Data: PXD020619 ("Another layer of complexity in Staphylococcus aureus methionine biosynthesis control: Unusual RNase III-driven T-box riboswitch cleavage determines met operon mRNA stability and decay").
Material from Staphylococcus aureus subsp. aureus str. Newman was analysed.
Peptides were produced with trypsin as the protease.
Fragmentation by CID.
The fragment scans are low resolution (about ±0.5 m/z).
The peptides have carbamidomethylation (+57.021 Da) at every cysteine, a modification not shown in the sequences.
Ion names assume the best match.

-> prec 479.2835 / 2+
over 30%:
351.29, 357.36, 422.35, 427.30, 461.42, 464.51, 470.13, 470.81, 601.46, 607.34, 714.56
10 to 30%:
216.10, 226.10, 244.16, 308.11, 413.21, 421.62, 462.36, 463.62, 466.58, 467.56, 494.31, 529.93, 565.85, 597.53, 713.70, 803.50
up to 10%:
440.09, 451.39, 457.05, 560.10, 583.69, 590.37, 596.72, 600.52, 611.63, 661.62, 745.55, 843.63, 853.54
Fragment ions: y3 +PVK[Label:13C(6)15N(2)] 351.29, y4 +I 464.51, y5 +H 601.46, y6 +L 714.56, y7 +E 843.63, y7++ 422.35, b2 +NE 244.16, b3 +L 357.36, b4 +H 494.31, b5 +I 607.34, b7 +PV 803.50, b2-H2O 226.10, b5-NH3 590.37, a2 216.10, precursor-H2O++ 470.13
Peptide: NELHIPVK[Label:13C(6)15N(2)] - high
Modified residues: a heavy SILAC label on K8
Explained intensity: 53%
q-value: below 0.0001
Protein match: Signal recognition particle receptor FtsY (ftsY, A0A0H3KG31)
Location: 355-362
Taxon: Staphylococcus aureus
Neutral mass: 956.552 Da
Order not shown by the fragments: P6-V7